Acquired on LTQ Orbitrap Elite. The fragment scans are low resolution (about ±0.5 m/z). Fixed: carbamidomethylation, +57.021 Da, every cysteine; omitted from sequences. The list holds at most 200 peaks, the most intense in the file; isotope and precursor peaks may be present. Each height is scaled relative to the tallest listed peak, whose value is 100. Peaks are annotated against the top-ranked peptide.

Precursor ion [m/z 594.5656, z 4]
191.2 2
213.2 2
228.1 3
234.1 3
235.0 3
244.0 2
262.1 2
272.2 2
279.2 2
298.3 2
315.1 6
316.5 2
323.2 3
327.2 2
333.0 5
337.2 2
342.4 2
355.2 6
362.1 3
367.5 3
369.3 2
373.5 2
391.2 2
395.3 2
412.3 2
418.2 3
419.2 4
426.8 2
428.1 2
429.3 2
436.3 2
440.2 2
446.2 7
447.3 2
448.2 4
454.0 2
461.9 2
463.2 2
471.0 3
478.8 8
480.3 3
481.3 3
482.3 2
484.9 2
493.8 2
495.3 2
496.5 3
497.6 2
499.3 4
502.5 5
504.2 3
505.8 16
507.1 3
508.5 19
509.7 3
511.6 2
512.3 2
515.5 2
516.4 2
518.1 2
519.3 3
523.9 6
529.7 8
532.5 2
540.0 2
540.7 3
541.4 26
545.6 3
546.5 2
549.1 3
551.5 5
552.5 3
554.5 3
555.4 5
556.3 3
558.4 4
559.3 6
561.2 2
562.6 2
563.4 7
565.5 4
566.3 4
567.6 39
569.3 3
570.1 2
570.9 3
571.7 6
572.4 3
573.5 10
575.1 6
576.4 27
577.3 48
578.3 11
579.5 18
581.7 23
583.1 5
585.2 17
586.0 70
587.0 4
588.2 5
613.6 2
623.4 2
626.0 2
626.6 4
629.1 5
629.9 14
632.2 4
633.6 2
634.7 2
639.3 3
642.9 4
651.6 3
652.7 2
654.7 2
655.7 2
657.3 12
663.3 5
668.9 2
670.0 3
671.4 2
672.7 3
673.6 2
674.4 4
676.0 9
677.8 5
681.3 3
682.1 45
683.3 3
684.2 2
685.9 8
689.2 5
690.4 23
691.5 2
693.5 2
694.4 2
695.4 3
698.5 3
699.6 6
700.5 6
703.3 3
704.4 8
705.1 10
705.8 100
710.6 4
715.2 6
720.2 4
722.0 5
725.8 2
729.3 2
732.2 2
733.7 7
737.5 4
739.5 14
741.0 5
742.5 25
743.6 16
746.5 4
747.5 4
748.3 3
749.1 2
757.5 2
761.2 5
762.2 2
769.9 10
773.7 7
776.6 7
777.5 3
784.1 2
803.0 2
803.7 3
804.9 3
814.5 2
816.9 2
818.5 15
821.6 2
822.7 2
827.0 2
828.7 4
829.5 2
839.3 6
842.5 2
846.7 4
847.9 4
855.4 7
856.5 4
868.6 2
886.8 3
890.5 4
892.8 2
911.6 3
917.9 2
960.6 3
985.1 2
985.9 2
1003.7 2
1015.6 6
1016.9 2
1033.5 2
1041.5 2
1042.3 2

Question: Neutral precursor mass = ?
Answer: By the relation M = (m/z − 1.00728) × 4, M is 2374.233 Da.

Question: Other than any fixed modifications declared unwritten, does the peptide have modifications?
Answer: None.

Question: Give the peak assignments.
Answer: 890.5 y8+; 682.1 y18+++; 705.8 y19+++; 739.5 y20+++; 262.1 b2+; 855.4 b8+; 573.5 y5-H2O+; 856.5 b8+ 13C

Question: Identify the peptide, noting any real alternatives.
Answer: CTAGTLHNLSHHREGLLAIFK
ID confidence: 95%

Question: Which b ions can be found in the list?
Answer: b2 and b8.